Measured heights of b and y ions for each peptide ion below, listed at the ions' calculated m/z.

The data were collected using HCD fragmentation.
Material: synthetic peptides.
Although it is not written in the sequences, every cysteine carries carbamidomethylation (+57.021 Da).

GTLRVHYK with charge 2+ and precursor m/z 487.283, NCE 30
147.113: 35% = y1;
159.076: 3% = b2;
310.176: 51% = y2;
332.698: 32% = b6++;
408.248: 4% = y6++;
414.230: 19% = b7++;
428.262: 10% = b4;
447.235: 6% = y3;
458.772: 6% = y7++;
527.330: 7% = b5;
546.303: 2% = y4;
664.389: 100% = b6;
702.405: 5% = y5;
815.489: 7% = y6;
827.452: 32% = b7

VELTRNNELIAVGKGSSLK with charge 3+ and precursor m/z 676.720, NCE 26
147.113: 37% = y1;
229.118: 23% = b2;
338.703: 10% = y7++;
342.202: 6% = b3;
388.237: 12% = y8++;
423.756: 36% = y9++;
478.743: 56% = b8++;
480.298: 20% = y10++;
491.282: 15% = y5;
535.285: 65% = b9++;
591.828: 30% = b10++;
619.377: 14% = y6;
627.346: 33% = b11++;
775.467: 57% = y8;
841.465: 10% = b16++;
846.504: 100% = y9;
884.981: 14% = b17++;
900.521: 38% = y17++;
941.523: 19% = b18++;
956.480: 47% = b8;
959.588: 45% = y10;
965.042: 12% = y18++;
1069.564: 65% = b9;
1072.672: 7% = y11;
1182.648: 21% = b10;
1253.685: 18% = b11

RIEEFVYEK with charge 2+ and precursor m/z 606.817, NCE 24
147.113: 64% = y1;
276.155: 43% = y2;
439.219: 41% = y3;
469.243: 12% = b7++;
675.346: 17% = b5;
685.356: 14% = y5;
774.414: 77% = b6;
937.478: 79% = b7;
1066.520: 100% = b8

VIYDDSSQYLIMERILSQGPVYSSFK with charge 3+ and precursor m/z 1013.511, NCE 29
147.113: 3% = y1;
213.160: 18% = b2;
294.181: 2% = y2;
381.213: 6% = y3;
468.245: 5% = y4;
631.309: 5% = y5;
805.930: 3% = y14++;
827.430: 3% = y7;
871.451: 6% = y15++;
884.451: 7% = y8;
927.993: 7% = y16++;
984.535: 4% = y17++;
1014.011: 100% = b17++;
1066.066: 6% = y18++;
1099.542: 5% = y10;
1130.096: 2% = y19++;
1173.612: 6% = y20++;
1217.128: 6% = y21++;
1274.641: 5% = y22++;
1332.155: 6% = y23++;
1413.686: 15% = y24++

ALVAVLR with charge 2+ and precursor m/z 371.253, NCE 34
175.119: 37% = y1;
185.128: 38% = b2;
229.658: 1% = y4++;
279.192: 1% = y5++;
284.197: 8% = b3;
288.203: 9% = y2;
355.234: 1% = b4;
387.271: 23% = y3;
458.309: 94% = y4;
557.377: 100% = y5;
670.461: 3% = y6

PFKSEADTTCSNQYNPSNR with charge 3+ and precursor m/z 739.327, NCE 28
175.119: 5% = y1;
237.127: 6% = y4++;
373.223: 6% = b3;
473.247: 100% = y4;
587.290: 61% = y5;
589.298: 8% = b5;
669.785: 10% = b12++;
721.310: 7% = y12++;
733.814: 19% = b13++;
750.353: 67% = y6;
775.362: 11% = b7;
872.368: 13% = b15++;
878.411: 22% = y7;
977.457: 13% = b9;
992.454: 10% = y8;
1079.486: 17% = y9

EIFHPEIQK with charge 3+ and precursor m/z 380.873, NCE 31
147.113: 11% = y1;
243.134: 1% = b2;
275.171: 9% = y2;
307.679: 10% = y5++;
376.208: 24% = y6++;
388.255: 15% = y3;
449.743: 13% = y7++;
517.298: 32% = y4;
614.351: 100% = y5;
624.314: 4% = b5;
751.410: 2% = y6;
753.357: 1% = b6

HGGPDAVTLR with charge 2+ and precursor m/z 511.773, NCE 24
175.119: 12% = y1;
195.088: 100% = b2;
252.109: 20% = b3;
288.203: 2% = y2;
368.175: 1% = b8++;
386.222: 4% = y7++;
389.251: 5% = y3;
414.732: 1% = y8++;
443.243: 3% = y9++;
464.189: 28% = b5;
488.319: 6% = y4;
535.226: 4% = b6;
559.356: 38% = y5;
634.294: 5% = b7;
674.383: 2% = y6;
735.342: 3% = b8;
771.436: 22% = y7;
828.457: 79% = y8;
848.426: 5% = b9;
885.479: 85% = y9

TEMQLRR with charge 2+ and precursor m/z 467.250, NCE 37
175.119: 100% = y1;
231.098: 40% = b2;
352.205: 39% = y5++;
416.727: 17% = y6++;
703.403: 7% = y5